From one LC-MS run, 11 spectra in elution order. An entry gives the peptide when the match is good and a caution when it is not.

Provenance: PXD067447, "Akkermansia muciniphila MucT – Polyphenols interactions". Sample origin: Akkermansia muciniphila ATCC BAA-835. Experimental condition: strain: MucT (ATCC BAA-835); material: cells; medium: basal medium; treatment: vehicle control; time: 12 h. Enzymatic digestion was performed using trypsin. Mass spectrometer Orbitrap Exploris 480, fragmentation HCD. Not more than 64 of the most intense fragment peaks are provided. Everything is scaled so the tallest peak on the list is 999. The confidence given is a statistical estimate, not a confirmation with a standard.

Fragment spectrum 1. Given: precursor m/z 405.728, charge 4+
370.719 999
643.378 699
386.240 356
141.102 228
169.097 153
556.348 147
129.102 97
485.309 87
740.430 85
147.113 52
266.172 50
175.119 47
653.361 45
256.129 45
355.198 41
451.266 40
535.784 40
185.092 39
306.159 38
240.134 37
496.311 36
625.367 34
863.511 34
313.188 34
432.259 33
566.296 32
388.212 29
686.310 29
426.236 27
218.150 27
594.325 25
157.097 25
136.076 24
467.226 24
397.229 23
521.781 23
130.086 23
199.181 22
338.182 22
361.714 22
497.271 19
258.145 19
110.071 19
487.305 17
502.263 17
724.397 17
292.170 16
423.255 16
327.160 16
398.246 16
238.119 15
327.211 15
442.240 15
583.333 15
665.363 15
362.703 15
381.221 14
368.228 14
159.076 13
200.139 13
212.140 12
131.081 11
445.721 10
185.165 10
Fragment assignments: 175.12: y1 +R, 338.18: y2 +Y, 451.27: y3 +L, 653.36: y11++, 535.78: b10++, 169.10: b2-NH3, 426.24: b4-NH3, 136.08: immonium Y
Peptide call: KGEKERPSSAVLYR
Match probability: 90%
PTMs: none | Molecular formula: C70H118N22O22 | Theoretical neutral mass: 1618.8791 Da | Explained intensity: 9% | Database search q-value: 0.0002

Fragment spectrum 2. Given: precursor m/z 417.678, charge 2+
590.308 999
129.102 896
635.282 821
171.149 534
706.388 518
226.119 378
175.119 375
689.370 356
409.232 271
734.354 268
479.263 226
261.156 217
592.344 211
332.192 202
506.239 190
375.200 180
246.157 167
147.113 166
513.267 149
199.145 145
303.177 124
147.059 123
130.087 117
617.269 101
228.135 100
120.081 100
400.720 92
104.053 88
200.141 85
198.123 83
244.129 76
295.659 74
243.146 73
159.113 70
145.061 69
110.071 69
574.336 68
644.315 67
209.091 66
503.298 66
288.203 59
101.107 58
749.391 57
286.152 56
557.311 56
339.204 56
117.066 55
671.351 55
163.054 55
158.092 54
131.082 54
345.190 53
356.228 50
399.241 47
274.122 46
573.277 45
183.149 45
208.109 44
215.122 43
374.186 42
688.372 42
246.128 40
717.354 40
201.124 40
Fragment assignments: 147.11: y1 +K, 513.27: y5, 644.32: y6 +M, 129.10: y1-H2O, 130.09: y1-NH3, 163.05: a2, 101.11: immonium K, 104.05: immonium M
Peptide call: SCMPDGPK
Match probability: 90%
PTMs: none | Molecular formula: C33H55N9O12S2 | Theoretical neutral mass: 833.3412 Da | Explained intensity: 16% | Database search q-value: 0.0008
Apparently also in the isolation window: KNLFANK, charge 2, m/z 417.75; its peaks: 243.15: b2, 261.16: y2, 332.19: y3, 356.23: b3, 479.26: y4, 503.30: b4, 574.34: b5, 592.34: y5, 706.39: y6

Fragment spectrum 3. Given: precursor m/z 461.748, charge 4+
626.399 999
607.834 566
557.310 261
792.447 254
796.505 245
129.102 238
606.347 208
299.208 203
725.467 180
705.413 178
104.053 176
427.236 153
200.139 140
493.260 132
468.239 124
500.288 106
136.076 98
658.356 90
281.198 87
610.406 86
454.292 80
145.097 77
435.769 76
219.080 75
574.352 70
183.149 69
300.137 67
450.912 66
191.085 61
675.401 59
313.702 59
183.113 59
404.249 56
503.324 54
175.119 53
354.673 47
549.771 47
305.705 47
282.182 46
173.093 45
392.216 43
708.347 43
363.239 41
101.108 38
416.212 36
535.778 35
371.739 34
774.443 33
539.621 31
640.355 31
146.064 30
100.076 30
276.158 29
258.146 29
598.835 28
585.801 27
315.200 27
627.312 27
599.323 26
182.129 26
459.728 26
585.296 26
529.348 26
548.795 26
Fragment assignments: 276.16: y2 +EK, 404.25: y3 +K, 503.32: y4 +V, 574.35: y5 +A, 675.40: y6 +T, 539.62: y14+++, 468.24: b8++, 549.77: b9++ +Y, 585.30: b10++ +A, 129.10: y1-H2O, 258.15: y2-H2O, 459.73: b8-NH3++, 200.14: a2, 101.11: immonium K, 136.08: immonium Y, 585.80: b10++ M+1
Peptide call: NIHRLGEDYATAVKEK
Match probability: 90%
PTMs: none | Molecular formula: C80H130N24O26 | Theoretical neutral mass: 1842.9588 Da | Explained intensity: 17% | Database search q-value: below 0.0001

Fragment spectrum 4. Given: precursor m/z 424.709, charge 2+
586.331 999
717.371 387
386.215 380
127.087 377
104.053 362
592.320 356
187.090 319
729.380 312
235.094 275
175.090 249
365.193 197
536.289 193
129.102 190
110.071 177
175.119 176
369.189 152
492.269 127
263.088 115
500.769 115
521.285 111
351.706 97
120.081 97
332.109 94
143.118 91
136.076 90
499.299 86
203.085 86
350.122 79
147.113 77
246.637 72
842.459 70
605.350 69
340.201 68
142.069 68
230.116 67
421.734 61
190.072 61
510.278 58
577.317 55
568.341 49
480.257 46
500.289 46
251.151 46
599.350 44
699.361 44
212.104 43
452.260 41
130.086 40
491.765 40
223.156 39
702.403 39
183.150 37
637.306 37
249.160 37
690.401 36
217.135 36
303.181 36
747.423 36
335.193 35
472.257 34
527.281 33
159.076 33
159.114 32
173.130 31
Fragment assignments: 175.12: y1 +R, 386.22: y3 +PN, 499.30: y4 +I, 586.33: y5 +S, 717.37: y6 +M, 263.09: b2 +MM, 350.12: b3 +S, 369.19: y3-NH3, 699.36: y6-H2O, 332.11: b3-H2O, 235.09: a2, 104.05: immonium M
Peptide call: MMSIPNR
Match probability: 99%
PTMs: none | Molecular formula: C34H61N11O10S2 | Theoretical neutral mass: 847.4044 Da | Explained intensity: 39% | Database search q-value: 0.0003
Apparently also in the isolation window: AMAGTLHAQFAR, charge 3, m/z 425.22; its peaks: 203.09: b2, 521.29: y4, 592.32: y5, 729.38: y6, 842.46: y7

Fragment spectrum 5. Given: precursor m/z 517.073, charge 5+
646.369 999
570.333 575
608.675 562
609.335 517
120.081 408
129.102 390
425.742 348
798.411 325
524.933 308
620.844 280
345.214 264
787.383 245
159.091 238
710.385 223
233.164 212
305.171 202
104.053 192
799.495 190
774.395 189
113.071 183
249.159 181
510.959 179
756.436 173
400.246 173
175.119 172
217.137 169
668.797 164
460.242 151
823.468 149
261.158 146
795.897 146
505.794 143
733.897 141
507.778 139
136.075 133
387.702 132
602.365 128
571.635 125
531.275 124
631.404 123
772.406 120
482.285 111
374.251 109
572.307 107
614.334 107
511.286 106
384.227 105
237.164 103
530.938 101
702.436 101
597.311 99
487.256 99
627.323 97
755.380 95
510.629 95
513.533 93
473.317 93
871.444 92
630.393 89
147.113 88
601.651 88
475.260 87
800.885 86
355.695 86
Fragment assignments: 147.11: y1 +K, 609.34: y5, 305.17: y5++, 710.39: y6 +T, 355.70: y6++, 823.47: y7 +L, 795.90: b13++, 530.94: b13+++, 129.10: y1-H2O, 787.38: b13-NH3++, 104.05: immonium M, 136.08: immonium Y, 531.28: b13+++ M+1
Peptide call: QTLEYMKDPIRTNPALTPEHVK
Match probability: 60%

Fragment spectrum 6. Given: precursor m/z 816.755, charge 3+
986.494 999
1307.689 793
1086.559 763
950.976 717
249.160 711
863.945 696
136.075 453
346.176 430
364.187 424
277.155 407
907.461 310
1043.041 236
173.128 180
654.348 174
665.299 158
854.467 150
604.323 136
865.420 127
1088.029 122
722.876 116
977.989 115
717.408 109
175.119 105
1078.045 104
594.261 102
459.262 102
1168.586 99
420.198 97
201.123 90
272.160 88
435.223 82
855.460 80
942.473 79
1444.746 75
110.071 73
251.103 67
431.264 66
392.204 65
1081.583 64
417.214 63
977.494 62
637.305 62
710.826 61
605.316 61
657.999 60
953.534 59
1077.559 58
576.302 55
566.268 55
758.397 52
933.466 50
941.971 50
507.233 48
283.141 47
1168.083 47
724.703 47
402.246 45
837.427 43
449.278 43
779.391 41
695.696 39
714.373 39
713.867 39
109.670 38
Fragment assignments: 175.12: y1 +R, 402.25: y4 +GAV, 604.32: y6 +CV, 717.41: y7 +L, 854.47: y8 +H, 953.53: y9 +V, 1081.58: y10 +Q, 1307.69: y12 +PE, 654.35: y12++, 1444.75: y13 +H, 722.88: y13++, 758.40: y14++ +A, 863.95: y16++ +PN, 907.46: y17++ +S, 950.98: y18++ +S, 986.49: y19++ +A, 1043.04: y20++ +I, 695.70: y20+++, 1086.56: y21++ +S, 724.70: y21+++, 1168.08: y22++ +Y, 277.16: b2 +LY, 364.19: b3 +S, 933.47: b9, 1088.03: b21++, 713.87: y13-H2O++, 941.97: y18-H2O++, 977.49: y19-H2O++, 977.99: y19-NH3++, 1078.05: y21-NH3++, 346.18: b3-H2O, 459.26: b4-H2O, 249.16: a2, 173.13: internal-SI-CO, 201.12: internal-SI, 251.10: internal-YS, 272.16: internal-SIA, 283.14: internal-PNA, 420.20: internal-PNAH, 435.22: internal-YSIA, 110.07: immonium H, 136.08: immonium Y, 714.37: y13-H2O++ M+1, 942.47: y18-H2O++ M+1, 1168.59: y22++ M+1
Peptide call: LYSIASSPNAHPEQVHLCVGAVR
Match probability: 99%
PTMs: none | Molecular formula: C107H170N32O32S | Theoretical neutral mass: 2447.2380 Da | Explained intensity: 88% | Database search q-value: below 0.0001

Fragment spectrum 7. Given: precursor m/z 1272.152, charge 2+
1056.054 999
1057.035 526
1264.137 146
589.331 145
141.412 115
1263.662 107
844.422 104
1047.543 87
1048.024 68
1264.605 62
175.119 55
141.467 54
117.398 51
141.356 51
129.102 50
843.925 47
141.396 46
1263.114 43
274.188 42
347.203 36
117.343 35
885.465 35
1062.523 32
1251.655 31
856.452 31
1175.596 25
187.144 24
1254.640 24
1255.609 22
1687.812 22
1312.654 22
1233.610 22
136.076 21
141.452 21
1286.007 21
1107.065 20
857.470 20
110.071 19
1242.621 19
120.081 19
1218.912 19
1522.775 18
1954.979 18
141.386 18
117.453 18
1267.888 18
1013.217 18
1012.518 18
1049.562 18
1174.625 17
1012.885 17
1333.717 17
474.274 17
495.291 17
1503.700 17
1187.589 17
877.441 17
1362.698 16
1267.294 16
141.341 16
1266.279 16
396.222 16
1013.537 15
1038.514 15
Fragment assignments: 175.12: y1 +R, 347.20: y3 +TA, 589.33: y5 +LE, 1062.52: y9, 1175.60: y10 +L, 1312.65: y11 +H, 885.47: y15++, 1056.05: y18++ +PML, 1954.98: b17, 1047.54: y18-NH3++, 110.07: immonium H, 120.08: immonium F
Peptide call: IGFDPMLPGFRHLPFNDLETAR
Match probability: 90%
PTMs: none | Molecular formula: C117H175N31O31S | Theoretical neutral mass: 2542.2791 Da | Explained intensity: 40% | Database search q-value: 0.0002

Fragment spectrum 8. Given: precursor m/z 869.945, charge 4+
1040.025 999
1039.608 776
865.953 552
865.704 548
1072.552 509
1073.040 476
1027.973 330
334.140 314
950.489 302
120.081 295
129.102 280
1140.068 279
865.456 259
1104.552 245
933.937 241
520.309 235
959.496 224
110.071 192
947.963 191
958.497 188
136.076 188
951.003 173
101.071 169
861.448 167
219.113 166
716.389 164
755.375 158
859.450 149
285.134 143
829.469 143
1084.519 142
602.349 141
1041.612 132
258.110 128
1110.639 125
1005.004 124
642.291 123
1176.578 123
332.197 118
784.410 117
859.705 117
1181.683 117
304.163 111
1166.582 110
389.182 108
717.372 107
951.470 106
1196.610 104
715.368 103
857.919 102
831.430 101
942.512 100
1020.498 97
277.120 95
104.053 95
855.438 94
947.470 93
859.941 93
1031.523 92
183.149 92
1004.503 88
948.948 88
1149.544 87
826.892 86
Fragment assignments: 602.35: y5, 716.39: y6 +N, 829.47: y7 +L, 1039.61: y9 +PI, 520.31: y9++, 1110.64: y10 +A, 1181.68: y11 +A, 285.13: b2 +HF, 642.29: b5 +LED, 755.38: b6 +I, 826.89: b14++, 933.94: b16++ +VD, 1027.97: b18++ +MG, 1084.52: b19++ +I, 129.10: y1-H2O, 865.46: b7-H2O, 101.07: immonium Q, 104.05: immonium M, 110.07: immonium H, 120.08: immonium F, 136.08: immonium Y
Peptide call: HFLEDIKDGVYDGYVDMGIQAAPILNPAMRK
Match probability: 90%
PTMs: none | Molecular formula: C156H242N40O46S2 | Theoretical neutral mass: 3475.7268 Da | Explained intensity: 35% | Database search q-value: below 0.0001

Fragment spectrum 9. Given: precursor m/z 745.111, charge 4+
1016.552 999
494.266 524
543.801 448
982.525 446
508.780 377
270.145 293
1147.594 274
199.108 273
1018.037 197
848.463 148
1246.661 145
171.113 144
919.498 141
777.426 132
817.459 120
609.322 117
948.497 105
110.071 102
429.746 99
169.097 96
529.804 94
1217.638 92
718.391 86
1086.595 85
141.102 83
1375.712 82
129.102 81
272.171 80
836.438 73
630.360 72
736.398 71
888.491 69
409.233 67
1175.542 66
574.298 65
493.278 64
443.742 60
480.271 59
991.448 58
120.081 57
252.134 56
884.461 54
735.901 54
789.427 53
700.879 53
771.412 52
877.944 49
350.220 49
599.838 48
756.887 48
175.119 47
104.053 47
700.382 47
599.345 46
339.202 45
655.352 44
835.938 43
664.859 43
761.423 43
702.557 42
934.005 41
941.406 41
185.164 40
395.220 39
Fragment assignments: 175.12: y1 +R, 941.41: y8, 761.42: b7, 429.75: b8++ +P, 120.08: immonium F
Peptide call: DSKFALVPLCDGFDFPVGKPDGNGYYR
Match probability: 60%
Apparently also in the isolation window: TPAPVAALHEVMPAAFNELVR, charge 3, m/z 745.07; its peaks: 199.11: b2, 270.15: b3, 630.36: y5, 777.43: y6, 848.46: y7, 919.50: y8, 1016.55: y9, 1086.60: b11, 1147.59: y10, 1217.64: b12, 1246.66: y11, 1375.71: y12

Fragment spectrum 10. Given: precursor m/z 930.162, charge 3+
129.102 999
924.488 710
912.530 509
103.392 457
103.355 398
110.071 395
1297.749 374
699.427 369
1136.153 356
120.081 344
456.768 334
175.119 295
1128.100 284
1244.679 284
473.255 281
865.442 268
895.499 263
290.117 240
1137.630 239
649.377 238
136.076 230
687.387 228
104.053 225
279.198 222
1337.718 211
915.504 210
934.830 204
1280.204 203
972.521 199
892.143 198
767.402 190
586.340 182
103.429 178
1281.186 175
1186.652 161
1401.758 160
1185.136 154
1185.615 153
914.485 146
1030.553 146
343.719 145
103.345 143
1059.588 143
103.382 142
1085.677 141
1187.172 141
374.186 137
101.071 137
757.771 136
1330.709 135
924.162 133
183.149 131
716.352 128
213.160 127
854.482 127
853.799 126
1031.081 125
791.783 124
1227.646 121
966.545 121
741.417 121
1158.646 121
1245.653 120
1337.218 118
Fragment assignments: 175.12: y1 +R, 279.20: y4++ +IRL, 343.72: y5++ +E, 912.53: y7 +PE, 456.77: y7++, 1059.59: y8 +F, 1244.68: y10 +NA, 290.12: b3 +SMA, 716.35: b13++, 865.44: b16++ +LNA, 895.50: y7-NH3, 1227.65: y10-NH3, 1128.10: y19-NH3++, 1185.14: y20-NH3++, 924.16: precursor-H2O+++, 924.49: precursor-NH3+++, 104.05: immonium M, 120.08: immonium F
Peptide call: SMALNPDRATLNFLNAFPEEIRLR
Match probability: 90%
PTMs: none | Molecular formula: C123H198N36O36S | Theoretical neutral mass: 2787.4490 Da | Explained intensity: 33% | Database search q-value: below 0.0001

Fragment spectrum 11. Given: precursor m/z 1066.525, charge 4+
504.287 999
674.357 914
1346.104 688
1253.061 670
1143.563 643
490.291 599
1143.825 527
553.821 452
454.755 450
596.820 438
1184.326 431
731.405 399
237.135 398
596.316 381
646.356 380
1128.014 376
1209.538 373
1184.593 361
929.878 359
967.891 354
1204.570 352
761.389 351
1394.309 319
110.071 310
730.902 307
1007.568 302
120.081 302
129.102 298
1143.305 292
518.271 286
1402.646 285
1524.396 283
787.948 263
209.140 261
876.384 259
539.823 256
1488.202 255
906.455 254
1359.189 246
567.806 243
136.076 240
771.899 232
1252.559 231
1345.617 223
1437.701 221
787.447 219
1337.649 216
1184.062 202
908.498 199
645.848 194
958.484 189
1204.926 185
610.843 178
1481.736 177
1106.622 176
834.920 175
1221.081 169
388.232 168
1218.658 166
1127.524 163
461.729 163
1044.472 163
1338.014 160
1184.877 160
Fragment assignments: 1044.47: y9, 1127.52: y19++, 1252.56: y21++ +SY, 1345.62: y22++ +W, 461.73: b8++, 518.27: b9++ +L, 567.81: b10++ +V, 596.32: b11++ +G, 645.85: b12++ +V, 674.36: b13++ +G, 730.90: b14++ +I, 787.45: b15++ +L, 110.07: immonium H, 136.08: immonium Y, 596.82: b11++ M+1, 731.41: b14++ M+1, 787.95: b15++ M+1, 1253.06: y21++ M+1
Peptide call: SAHDLRQNLVGVGILWSYGYYNQIRAEDGSMATQYMR
Match probability: 90%
PTMs: none | Molecular formula: C187H284N54O57S2 | Theoretical neutral mass: 4262.0426 Da | Explained intensity: 28% | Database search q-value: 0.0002